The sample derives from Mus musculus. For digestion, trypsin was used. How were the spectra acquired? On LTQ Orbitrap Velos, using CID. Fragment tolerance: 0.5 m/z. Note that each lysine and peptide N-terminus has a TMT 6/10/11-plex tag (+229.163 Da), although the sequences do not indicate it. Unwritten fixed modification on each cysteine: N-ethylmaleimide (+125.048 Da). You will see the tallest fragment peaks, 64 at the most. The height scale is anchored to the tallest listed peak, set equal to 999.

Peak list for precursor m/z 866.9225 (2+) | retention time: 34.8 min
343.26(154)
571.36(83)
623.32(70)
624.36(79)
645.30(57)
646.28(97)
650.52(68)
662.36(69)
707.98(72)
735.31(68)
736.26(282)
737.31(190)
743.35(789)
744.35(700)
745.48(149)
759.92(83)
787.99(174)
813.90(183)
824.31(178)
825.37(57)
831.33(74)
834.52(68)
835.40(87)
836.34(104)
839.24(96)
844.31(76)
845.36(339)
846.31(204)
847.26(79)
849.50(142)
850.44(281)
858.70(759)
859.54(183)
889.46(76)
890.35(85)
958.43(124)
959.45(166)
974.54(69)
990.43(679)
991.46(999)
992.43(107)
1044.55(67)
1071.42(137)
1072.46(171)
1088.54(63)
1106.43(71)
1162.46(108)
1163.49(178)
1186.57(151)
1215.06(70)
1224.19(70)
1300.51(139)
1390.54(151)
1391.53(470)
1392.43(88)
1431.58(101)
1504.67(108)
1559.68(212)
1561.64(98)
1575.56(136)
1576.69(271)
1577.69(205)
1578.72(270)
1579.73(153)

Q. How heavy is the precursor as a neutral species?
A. First m/z − 1.00728, then × 2: 1731.830 Da.

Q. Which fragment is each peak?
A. 343.26 b1, 571.36 b2, 645.30 y5-NH3, 662.36 y5, 743.35 b4, 844.31 b5, 858.70 p-NH3^2, 889.46 y7, 958.43 b6, 990.43 y8, 1071.42 b7, 1088.54 y9-NH3, 1162.46 y10, 1390.54 y11

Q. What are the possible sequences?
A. LCGDTNLNNMQR (confidence 99%)

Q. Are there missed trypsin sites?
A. Zero.

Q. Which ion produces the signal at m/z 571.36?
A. Ion: b2. m/z: 571.36. Corresponds to the first 2 residues (LC), charge 1+.

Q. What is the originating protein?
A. Importin-5 (Ipo5, Q8BKC5), residues 265 to 276.

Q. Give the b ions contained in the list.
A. b1, b2, b4, b5, b6 and b7.